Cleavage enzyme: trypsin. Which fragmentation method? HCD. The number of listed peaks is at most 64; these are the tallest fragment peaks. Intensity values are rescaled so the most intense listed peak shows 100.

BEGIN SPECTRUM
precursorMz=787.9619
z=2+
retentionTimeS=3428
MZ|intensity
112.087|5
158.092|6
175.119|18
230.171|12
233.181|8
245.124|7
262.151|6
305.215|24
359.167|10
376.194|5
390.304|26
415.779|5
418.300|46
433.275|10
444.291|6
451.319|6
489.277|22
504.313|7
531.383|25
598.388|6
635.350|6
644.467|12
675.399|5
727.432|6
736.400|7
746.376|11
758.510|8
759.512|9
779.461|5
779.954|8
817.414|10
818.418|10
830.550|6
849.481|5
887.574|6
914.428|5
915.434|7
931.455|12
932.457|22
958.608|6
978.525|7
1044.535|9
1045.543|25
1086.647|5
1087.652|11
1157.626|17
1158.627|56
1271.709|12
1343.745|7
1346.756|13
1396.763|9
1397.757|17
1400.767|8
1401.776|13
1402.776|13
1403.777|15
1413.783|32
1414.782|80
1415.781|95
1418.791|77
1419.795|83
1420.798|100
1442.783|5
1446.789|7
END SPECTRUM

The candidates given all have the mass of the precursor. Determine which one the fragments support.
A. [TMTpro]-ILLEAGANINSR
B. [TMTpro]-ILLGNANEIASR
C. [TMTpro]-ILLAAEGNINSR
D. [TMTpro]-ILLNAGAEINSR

D = [TMTpro]-ILLNAGAEINSR.

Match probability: 99%
Assignments:
- y1, 175.12
- y2, 262.15
- y3, 376.19
- y4, 489.28
- y7, 746.38
- y8, 817.41
- y9, 931.46
- y10, 1044.54
- y11, 1157.63
- b1, 418.30
- b2, 531.38
- b3, 644.47
- b4, 758.51
- b8, 1086.65
- y1-NH3, 158.09
- y2-NH3, 245.12
- y3-NH3, 359.17
- y9-NH3, 914.43
- a1, 390.30
- Imm-R-NH3, 112.09
- intact tag, 305.22
- y8+i, 818.42